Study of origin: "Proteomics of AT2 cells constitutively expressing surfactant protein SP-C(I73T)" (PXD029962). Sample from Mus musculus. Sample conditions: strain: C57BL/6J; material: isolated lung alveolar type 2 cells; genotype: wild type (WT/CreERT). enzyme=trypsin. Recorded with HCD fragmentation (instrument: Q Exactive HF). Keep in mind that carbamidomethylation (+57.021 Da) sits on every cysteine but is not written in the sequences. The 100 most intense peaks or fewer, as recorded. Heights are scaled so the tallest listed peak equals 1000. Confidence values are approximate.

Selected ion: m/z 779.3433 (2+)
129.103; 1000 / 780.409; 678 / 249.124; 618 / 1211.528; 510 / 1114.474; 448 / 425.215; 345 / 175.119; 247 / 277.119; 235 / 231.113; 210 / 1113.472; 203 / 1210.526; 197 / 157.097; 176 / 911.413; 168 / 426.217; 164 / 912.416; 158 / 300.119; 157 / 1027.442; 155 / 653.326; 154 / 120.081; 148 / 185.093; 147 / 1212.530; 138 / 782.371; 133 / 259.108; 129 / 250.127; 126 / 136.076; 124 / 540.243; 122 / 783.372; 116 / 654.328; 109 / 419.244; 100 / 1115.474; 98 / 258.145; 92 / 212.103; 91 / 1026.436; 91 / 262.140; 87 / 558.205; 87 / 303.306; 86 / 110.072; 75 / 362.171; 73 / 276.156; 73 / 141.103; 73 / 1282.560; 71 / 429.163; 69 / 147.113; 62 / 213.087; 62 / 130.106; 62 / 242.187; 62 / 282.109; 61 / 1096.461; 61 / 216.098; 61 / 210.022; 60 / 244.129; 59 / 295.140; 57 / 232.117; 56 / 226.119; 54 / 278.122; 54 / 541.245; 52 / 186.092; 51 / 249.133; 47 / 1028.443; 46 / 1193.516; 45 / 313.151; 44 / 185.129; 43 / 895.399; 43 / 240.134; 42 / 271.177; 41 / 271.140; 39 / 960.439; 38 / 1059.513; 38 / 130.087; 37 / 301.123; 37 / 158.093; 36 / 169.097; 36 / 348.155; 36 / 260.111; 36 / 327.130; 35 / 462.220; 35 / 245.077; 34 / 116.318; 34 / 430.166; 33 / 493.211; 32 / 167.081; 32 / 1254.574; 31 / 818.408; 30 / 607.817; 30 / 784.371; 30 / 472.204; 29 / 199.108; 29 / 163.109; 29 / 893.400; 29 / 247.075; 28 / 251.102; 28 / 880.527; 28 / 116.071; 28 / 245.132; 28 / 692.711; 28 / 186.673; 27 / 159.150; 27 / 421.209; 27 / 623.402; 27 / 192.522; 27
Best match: EFAPSDEELDSYR [0.99]
PTMs: none | Precursor mass error: +5.8 ppm | Matched intensity: 41% | Bonds covered: 10 of 12 | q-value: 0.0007 | From protein: Sperm-associated antigen 7 (Spag7, Q7TNE3) | Location: 110-122 | Measured neutral mass: 1556.672 Da
Fragment ions:
249.124	a2
425.215	y3
175.119	y1
277.119	b2
1113.472	y9
1210.526	y10
911.413	y7
426.217	y3 13C
912.416	y7 13C
300.119	int. PSD
653.326	y5
120.081	Imm-F
782.371	y6
259.108	b2-H2O
250.127	a2 13C
136.076	Imm-Y
540.243	y4
783.372	y6 13C
654.328	y5 13C
1026.436	y8
558.205	int. PSDEE
429.163	int. PSDE
282.109	int. PSD-H2O
278.122	b2 13C
541.245	y4 13C
301.123	int. PSD 13C
158.093	y1-NH3
348.155	b3
260.111	b2-H2O 13C
430.166	int. PSDE 13C
784.371	y6 13C2
893.400	y7-H2O